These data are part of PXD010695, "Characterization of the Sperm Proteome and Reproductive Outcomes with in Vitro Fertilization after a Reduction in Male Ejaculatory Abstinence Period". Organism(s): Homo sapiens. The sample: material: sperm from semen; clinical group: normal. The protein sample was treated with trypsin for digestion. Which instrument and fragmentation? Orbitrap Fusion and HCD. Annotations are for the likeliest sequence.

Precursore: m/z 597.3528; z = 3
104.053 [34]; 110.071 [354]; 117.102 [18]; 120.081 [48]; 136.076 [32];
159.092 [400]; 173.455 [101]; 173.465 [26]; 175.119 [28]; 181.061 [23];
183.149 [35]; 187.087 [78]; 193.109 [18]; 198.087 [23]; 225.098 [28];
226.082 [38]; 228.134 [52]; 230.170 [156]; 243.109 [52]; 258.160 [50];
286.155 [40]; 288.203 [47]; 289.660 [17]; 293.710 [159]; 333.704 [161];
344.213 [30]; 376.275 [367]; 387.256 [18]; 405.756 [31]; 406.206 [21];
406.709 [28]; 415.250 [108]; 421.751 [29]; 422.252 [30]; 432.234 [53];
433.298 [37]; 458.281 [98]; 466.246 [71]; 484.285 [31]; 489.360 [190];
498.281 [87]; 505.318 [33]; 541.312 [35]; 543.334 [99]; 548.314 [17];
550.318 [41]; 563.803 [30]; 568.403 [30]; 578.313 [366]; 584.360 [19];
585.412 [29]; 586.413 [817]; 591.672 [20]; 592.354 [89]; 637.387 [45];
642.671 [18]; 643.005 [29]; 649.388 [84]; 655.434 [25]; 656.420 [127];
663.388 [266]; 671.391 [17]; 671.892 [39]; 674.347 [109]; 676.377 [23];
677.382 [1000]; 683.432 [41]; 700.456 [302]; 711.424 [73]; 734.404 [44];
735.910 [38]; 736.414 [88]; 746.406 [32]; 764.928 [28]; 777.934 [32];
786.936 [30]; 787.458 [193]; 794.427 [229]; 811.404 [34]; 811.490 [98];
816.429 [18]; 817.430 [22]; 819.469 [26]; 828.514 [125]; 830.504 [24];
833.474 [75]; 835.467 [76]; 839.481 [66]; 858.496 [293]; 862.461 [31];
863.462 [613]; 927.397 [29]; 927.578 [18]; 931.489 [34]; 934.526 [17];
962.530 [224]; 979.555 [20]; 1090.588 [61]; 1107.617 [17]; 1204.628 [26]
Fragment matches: 136.076 (Y immonium) | 159.092 (W immonium) | 228.134 (int(VQ)) | 230.170 (whole tag) | 243.109 (int(QN)) | 258.160 (int(VW-CO)) | 286.155 (int(VW)) | 293.710 (y3^2) | 344.213 (b1) | 376.275 (y1) | 387.256 (a2) | 415.250 (b2) | 489.360 (y2) | 550.318 (a3) | 568.403 (y3-H2O) | 578.313 (b3) | 586.413 (y3) | 591.672 (parent-NH3^3) | 649.388 (a4) | 677.382 (b4) | 683.432 (y4-NH3) | 700.456 (y4) | 811.490 (y5-NH3) | 828.514 (y5) | 835.467 (a5) | 863.462 (b5) | 927.578 (y6) | 962.530 (b6) | 1090.588 (b7) | 1204.628 (b8)
Leading candidate: [+229.1629]-NAYVWVQNPLK[+229.1629]
Estimated probability: 99%
Runners-up: -
Precursor error: +4.1 ppm; Share of listed intensity explained: 58%; Bond coverage: 10 of 10; Protein: Epididymal secretory protein E3-beta (EDDM3B, P56851); Residues: 91-101; Protein's organism: Homo sapiens; Stretches of unproven order: none
Probable second peptide in the scan: [+229.1629]-VVDLMAHMASK[+229.1629]E, 3+, precursor 597.00. Ions: 505.318 (y2) | 543.334 (b3) | 592.354 (y3) | 656.420 (b4) | 663.388 (y4) | 787.458 (b5) | 794.427 (y5) | 858.496 (b6) | 931.489 (y6)